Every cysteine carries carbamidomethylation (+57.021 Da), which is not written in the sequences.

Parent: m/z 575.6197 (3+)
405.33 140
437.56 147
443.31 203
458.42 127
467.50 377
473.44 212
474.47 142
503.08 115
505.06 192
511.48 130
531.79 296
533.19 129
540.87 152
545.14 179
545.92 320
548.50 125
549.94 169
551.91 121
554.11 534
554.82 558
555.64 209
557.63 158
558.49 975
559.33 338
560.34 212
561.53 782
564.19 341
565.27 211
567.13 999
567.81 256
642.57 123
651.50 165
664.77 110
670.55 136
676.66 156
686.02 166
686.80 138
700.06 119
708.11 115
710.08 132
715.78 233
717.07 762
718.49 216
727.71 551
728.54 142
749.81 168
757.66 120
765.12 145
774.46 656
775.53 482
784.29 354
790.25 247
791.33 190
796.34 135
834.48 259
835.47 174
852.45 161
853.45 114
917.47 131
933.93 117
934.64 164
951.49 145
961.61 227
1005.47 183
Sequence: [+43.0058]-DINEHLSVGDEVQVK - 0.75
Neutral mass: 1723.837 Da
Fragment assignments: {"y4": 473.44, "y7": 774.46, "y8^2": 437.56, "y12^2": 670.55, "y13^2": 727.71, "y14^2": 784.29, "b7": 852.45, "b8": 951.49, "b9^2": 505.06, "b12^2": 676.66, "b14^2": 790.25, "b8-18^2": 467.50, "b7 13C": 853.45}

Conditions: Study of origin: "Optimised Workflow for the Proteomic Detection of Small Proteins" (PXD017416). The biological source of the sample is Bacillus subtilis subsp. subtilis str. 168. Conditions of this sample: strain: 168 trp+; material: cells; extract: Lys-C digest; method: LTQ Orbitrap Elite, CID. Fragmentation type: CID. MS2 resolution: low (0.5 m/z tolerance).